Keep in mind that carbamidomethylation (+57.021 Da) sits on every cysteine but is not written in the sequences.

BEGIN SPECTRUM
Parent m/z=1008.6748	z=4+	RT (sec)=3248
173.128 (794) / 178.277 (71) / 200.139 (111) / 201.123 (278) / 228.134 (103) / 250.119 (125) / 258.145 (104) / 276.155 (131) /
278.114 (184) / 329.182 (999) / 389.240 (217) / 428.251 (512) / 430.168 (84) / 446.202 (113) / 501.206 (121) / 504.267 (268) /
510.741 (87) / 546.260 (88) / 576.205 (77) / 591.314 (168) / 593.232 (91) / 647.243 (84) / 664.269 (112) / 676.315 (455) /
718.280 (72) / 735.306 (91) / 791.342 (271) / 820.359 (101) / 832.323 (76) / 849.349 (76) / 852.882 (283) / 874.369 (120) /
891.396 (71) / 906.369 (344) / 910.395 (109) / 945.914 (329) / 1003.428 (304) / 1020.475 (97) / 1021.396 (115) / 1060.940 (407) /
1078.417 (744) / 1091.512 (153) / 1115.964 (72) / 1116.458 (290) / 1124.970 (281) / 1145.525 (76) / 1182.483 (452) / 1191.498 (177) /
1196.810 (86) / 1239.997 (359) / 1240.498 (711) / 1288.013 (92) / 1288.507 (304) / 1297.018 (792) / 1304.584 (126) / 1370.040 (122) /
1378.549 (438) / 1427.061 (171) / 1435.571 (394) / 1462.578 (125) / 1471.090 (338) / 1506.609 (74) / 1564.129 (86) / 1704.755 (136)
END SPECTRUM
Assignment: SIQVYNSNNAANYNDDQDDADERDLLGDDDGDDLEK (confidence 99%)
Chemical formula: C162H243N47O74
Theoretical neutral mass: 4030.6696 Da
Precursor mass error: +0.1 ppm
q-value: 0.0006
From protein: DNA replication licensing factor MCM3 (MCM3, P24279)
Protein positions: 44-79
Species: Saccharomyces cerevisiae
Neutral mass: 4030.670 Da
Fragment matches: 173.128 [a2]; 200.139 [internal QV-CO]; 201.123 [b2]; 228.134 [internal QV]; 250.119 [internal YN-CO]; 258.145 [y2-H2O]; 276.155 [y2]; 278.114 [internal YN]; 329.182 [b3]; 389.240 [y3]; 428.251 [b4]; 430.168 [internal NSNN]; 504.267 [y4]; 591.314 [b5]; 676.315 [y6]; 791.342 [y7]; 852.882 [y15++]; 906.369 [y8]; 910.395 [y16++]; 945.914 [y17++]; 1003.428 [y18++]; 1020.475 [b9]; 1021.396 [y9]; 1060.940 [y19++]; 1078.417 [y10]; 1091.512 [b10]; 1115.964 [y20-H2O++]; 1116.458 [y20-NH3++]; 1124.970 [y20++]; 1145.525 [b11-NH3]; 1182.483 [y21++]; 1191.498 [y11]; 1239.997 [y22++]; 1240.498 [y22++ 13C]; 1288.013 [y23-H2O++]; 1288.507 [y23-NH3++]; 1297.018 [y23++]; 1304.584 [y12]; 1370.040 [y24-NH3++]; 1378.549 [y24++]; 1427.061 [y25-NH3++]; 1435.571 [y25++]; 1462.578 [y26-NH3++]; 1471.090 [y26++]; 1506.609 [y27++]; 1704.755 [y15]

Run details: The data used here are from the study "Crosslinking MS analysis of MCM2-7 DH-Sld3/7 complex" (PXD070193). Organism(s): Saccharomyces cerevisiae. Recorded for this sample: run type: fraction series; material: purified MCM2-7 double hexamer-Sld3/Sld7 protein complex; treatment: BS3 crosslinking; dose: 5 mM BS3; extract: tryptic peptides, size exclusion enriched crosslinked peptides; fraction: SEC fraction 8. Cleavage enzyme: trypsin. Instrument for these spectra: Orbitrap Fusion Lumos.